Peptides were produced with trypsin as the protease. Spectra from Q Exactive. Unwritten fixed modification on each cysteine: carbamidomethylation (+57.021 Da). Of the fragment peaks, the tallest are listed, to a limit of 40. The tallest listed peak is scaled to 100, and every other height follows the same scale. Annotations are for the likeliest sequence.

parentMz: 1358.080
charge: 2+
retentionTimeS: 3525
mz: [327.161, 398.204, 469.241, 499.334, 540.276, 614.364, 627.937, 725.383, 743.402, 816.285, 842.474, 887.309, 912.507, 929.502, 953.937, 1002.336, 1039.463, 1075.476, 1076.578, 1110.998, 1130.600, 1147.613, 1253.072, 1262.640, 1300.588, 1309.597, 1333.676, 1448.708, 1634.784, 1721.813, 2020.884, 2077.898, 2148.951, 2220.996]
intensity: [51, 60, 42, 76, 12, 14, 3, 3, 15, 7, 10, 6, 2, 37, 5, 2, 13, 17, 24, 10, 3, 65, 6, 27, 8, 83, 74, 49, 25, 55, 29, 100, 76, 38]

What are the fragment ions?
499.334 y4+ | 614.364 y5+ +D | 743.402 y6+ +E | 842.474 y7+ +V | 929.502 y8+ +S | 1076.578 y9+ +F | 1147.613 y10+ +A | 1262.640 y11+ +D | 1333.676 y12+ +A | 1448.708 y13+ +D | 1634.784 y14+ +W | 1721.813 y15+ +S | 398.204 b5+ | 469.241 b6+ +A | 540.276 b7+ +A | 2020.884 y18-H3PO4+ | 2077.898 y19-H3PO4+ | 1039.463 y19-H3PO4++ | 2148.951 y20-H3PO4+

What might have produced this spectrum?
* (ac)-AAAAAAAGDS(ph)DSWDADAFSVEDPVRK, 0.98

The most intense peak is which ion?
The ion y19-H3PO4+ gives the peak at m/z 2077.898; it corresponds to the last 19 residues (GDSDSWDADAFSVEDPVRK), charge 1+ after loss of phosphoric acid.

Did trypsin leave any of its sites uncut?
1, located after R25.